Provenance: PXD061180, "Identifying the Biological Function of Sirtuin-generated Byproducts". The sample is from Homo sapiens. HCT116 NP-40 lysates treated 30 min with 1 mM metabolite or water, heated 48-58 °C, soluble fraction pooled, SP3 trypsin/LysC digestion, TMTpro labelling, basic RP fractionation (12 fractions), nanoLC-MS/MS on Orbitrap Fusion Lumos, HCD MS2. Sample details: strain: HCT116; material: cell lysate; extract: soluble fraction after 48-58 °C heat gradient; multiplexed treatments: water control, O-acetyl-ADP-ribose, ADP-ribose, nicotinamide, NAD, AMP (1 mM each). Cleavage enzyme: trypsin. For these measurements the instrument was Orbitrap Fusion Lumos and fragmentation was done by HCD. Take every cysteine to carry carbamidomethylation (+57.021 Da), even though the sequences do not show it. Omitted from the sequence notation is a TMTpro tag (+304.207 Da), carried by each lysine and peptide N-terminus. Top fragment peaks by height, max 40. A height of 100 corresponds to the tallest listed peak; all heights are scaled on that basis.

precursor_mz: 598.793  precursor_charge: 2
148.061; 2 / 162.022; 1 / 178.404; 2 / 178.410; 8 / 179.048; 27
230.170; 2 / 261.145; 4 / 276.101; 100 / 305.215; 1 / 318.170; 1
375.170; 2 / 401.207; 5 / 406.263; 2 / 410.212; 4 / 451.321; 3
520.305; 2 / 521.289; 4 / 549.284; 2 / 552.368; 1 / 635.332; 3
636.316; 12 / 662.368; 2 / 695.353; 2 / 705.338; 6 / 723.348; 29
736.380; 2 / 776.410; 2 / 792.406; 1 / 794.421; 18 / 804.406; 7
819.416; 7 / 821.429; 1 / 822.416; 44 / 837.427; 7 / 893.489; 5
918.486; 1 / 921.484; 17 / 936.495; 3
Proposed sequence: TDDSVVPC
Assignment confidence: 99%
Chemical formula: C43[13C]7H82N10[15N]2O19S
Theoretical neutral mass: 1195.5715 Da
Backbone bonds with an ion: 7 of 7
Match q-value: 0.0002
Organism: Homo sapiens
Measured neutral mass: 1195.571 Da
Specificity: one end was not made by the enzyme
Residues whose order the peaks leave open: none
Interpreted peaks: [(276.10, "y2"), (822.42, "b5"), (723.35, "b4"), (179.05, "y1"), (794.42, "a5"), (921.48, "b6"), (636.32, "b3"), (804.41, "b5-H2O"), (705.34, "b4-H2O"), (893.49, "a6"), (521.29, "b2"), (406.26, "b1"), (375.17, "y3"), (695.35, "a4"), (305.22, "tag ion")]